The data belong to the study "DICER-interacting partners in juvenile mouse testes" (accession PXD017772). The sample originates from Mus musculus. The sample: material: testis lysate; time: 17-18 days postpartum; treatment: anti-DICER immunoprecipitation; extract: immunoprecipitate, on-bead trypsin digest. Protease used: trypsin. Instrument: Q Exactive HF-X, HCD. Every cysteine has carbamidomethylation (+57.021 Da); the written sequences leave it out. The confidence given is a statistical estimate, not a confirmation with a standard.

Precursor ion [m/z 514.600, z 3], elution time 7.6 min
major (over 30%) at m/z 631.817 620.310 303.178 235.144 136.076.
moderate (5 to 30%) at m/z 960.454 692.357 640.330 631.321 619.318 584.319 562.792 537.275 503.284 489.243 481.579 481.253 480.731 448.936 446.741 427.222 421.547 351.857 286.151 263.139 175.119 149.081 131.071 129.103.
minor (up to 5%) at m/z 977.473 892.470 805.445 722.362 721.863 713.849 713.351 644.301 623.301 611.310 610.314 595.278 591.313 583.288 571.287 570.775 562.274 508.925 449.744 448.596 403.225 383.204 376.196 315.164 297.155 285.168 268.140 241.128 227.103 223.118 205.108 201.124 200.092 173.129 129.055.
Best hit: VYPERPRPEDQR
Chance of being right: 0.99
Mods: none; Elemental formula: C66H104N22O21; Monoisotopic mass: 1540.7746 Da; Cleavages seen: 6 of 11; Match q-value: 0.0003; Organism: Mus musculus; Precursor neutral mass: 1540.778 Da
Peak identities:
303.178 → y2
620.310 → b10^2
235.144 → a2
136.076 → imm(Y)
631.817 → y10-17^2
640.330 → y10^2
427.222 → y10^3
175.119 → y1
286.151 → y2-17
481.579 → y11^3
562.792 → b9^2
263.139 → b2
631.321 → y10-18^2
644.301 → y5
449.744 → b7^2
285.168 → y2-18
713.849 → y11-17^2 iso1
611.310 → b10-18^2
713.351 → y11-17^2
383.204 → PER internal
722.362 → y11^2 iso1
227.103 → PE internal
721.863 → y11^2
583.288 → y9-17^2
508.925 → prec-17^3